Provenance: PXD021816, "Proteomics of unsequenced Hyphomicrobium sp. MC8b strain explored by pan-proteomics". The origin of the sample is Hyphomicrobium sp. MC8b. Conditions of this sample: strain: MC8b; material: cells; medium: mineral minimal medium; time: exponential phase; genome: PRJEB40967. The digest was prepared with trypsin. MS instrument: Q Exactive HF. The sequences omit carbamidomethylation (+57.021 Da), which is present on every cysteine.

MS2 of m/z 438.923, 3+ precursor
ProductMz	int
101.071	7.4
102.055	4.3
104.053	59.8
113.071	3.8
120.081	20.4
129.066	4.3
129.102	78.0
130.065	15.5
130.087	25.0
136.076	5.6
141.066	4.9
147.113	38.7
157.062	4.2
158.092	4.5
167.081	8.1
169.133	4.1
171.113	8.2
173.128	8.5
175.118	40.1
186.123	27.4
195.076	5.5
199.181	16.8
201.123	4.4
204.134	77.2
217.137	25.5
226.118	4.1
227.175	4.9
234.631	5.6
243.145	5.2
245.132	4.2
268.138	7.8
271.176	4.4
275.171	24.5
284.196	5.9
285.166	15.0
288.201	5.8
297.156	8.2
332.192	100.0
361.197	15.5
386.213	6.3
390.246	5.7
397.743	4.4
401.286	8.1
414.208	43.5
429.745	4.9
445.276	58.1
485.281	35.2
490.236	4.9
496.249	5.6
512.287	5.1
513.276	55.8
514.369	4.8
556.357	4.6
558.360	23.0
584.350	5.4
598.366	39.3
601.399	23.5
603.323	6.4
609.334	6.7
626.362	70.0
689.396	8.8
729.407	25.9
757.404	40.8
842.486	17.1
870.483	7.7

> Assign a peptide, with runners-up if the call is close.
QREVLMLLGAGK 0.99

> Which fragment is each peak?
a1 (101.071); immonium E (102.055); immonium M (104.053); internal GA (129.066); y1-H2O (129.102); y1-NH3 (130.087); y1 (147.113); internal LG (171.113); y2-H2O (186.123); internal LL-CO (199.181); y2 (204.134); internal LM-CO (217.137); internal LL (227.175); internal LM (245.132); b2-NH3 (268.138); y3 (275.171); internal LLG (284.196); b2 (285.166); y4 (332.192); a3 (386.213); b3 (414.208); y5 (445.276); a4 (485.281); b4-NH3 (496.249); b9-NH3(2+) (512.287); b4 (513.276); y6 (558.360); a5 (598.366); b5-NH3 (609.334); b5 (626.362); y7 (689.396); a6 (729.407); b6 (757.404); a7 (842.486); b7 (870.483)

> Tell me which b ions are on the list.
b2, b3, b4, b5, b6 and b7.

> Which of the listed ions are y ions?
y1, y2, y3, y4, y5, y6 and y7.

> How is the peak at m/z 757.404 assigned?
m/z: 757.404 | Ion: b6 | Description: the first 6 residues (QREVLM), charge 1+